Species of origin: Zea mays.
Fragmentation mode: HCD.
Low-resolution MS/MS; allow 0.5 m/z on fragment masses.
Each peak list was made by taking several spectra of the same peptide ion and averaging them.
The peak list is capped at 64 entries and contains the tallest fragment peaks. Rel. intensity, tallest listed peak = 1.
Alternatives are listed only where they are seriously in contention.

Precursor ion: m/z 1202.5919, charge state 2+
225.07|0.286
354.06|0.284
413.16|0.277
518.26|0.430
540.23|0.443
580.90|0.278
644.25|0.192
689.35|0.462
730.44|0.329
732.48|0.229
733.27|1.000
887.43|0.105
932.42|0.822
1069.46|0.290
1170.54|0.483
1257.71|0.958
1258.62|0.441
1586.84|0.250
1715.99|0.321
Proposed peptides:
1) VELEAFESEISTHEATIEELK: 90%
Mods: none
Chemical formula: C105H166N24O40
Calculated monoisotopic mass: 2403.1693 Da
Share of listed intensity explained: 61%
Order not fixed by the main ion series: V1-F6, S8-I10, E14-A15, T16-I17, E18-K21
Assigned peaks:
225.07|0.286 none
354.06|0.284 none
413.16|0.277 none
518.26|0.430 y4+
540.23|0.443 none
580.90|0.278 none
644.25|0.192 none
689.35|0.462 b6+
730.44|0.329 none
732.48|0.229 y6+
733.27|1.000 none
887.43|0.105 b8-H2O+
932.42|0.822 y8+
1069.46|0.290 y9+
1170.54|0.483 y10+
1257.71|0.958 y11+
1258.62|0.441 y11+ isotope
1586.84|0.250 y14+
1715.99|0.321 y15+